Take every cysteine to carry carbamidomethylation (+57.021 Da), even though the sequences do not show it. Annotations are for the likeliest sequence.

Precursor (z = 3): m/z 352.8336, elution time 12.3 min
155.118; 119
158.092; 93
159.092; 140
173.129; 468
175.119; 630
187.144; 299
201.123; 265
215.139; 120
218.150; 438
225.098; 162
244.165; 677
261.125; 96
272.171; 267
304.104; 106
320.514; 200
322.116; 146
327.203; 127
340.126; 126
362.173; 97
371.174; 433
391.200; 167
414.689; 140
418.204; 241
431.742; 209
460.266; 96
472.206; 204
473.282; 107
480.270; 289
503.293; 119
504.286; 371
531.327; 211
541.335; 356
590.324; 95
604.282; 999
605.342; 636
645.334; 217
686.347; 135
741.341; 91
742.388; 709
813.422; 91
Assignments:
604.282	y4
175.119	y1
371.174	y5++
201.123	a2
418.204	y3
472.206	y7++
322.116	int DSH-H2O
159.092	imm(W)
414.689	y6++
340.126	int DSH
158.092	y1-NH3
741.341	y5
Peptide: LDSHWQDR
Assignment confidence: 99%
Chemical formula: C45H65N15O15; Theoretical neutral mass: 1055.4785 Da; Precursor error: +0.5 ppm; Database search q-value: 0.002; Residues whose order the peaks leave open: Q6-D7

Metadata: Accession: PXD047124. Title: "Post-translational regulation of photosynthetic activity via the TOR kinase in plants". Organism(s): Nicotiana benthamiana. Agroinfiltrated leaves; biotin-labelled proteins enriched on streptavidin beads, or GFP-fusions immunoprecipitated with anti-GFP nanobody beads; on-bead or S-trap trypsin digestion; C18 nanoLC, Q Exactive Plus positive mode, top-10 DDA. Sample details: material: leaf; treatment: AZD-8055 (TOR inhibitor); dose: 10 µM. The digesting enzyme was trypsin. Spectra were acquired by HCD fragmentation.